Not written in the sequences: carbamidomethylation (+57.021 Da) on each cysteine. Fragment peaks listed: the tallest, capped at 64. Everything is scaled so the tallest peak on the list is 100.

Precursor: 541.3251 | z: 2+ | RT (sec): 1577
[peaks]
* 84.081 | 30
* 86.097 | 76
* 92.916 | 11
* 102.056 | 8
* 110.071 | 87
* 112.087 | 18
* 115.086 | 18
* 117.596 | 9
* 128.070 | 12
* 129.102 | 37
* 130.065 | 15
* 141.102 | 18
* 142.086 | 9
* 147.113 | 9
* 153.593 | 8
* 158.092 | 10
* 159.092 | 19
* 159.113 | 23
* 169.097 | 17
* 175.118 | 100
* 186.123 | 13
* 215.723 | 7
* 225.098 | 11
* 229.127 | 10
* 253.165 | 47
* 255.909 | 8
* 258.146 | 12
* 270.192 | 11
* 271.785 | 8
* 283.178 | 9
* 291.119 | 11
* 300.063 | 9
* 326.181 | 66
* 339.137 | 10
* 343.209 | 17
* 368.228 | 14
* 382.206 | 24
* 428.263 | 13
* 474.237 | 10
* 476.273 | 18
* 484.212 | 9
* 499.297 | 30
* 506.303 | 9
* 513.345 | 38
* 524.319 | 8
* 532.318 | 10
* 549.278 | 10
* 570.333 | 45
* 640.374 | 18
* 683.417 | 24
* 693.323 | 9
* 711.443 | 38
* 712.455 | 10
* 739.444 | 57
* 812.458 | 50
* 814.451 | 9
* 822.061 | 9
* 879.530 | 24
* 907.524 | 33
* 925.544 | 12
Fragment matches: y1 +R (175.118); y3 +PA (343.209); y5 +GV (499.297); y6 +A (570.333); y7 +L (683.417); y8 +E (812.458); b2 +LR (270.192); b6 (640.374); b7 +V (739.444); b9 +PA (907.524); y1-NH3 (158.092); y2-NH3 (229.127); y3-NH3 (326.181); y9-NH3²⁺ (476.273); b2-NH3 (253.165); b3-NH3 (382.206); b5-H2O²⁺ (283.178); precursor-H2O²⁺ (532.318); PA-CO internal (141.102); PA internal (169.097); L/I immonium (86.097); E immonium (102.056); R-NH3 immonium (112.087)
Sequence: LRELAGVPAR
Assignment confidence: almost certain, 99%
Other possibilities: -
Mods: none; Formula: C47H84N16O13; Monoisotopic mass: 1080.6404 Da; Error: -4.4 ppm; Bonds covered: 7 of 9; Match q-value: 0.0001; Protein match: Protein RecA (recA, A0A0K2GE94); Position in protein: 325-334; Protein's organism: Nitrospira moscoviensis

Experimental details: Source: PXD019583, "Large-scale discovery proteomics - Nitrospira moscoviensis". The sample originates from Nitrospira moscoviensis. Experimental condition: run type: fraction series; strain: M-1; genome: NZ_CP011801.1; material: cells; medium: NOB mineral salts medium with nitrite; setting: membrane bioreactor, steady state; extract: soluble protein fraction, high pH reversed-phase fractionated; fraction: high pH fraction 4. Digestion enzyme: trypsin. The instrument in this experiment was Q Exactive.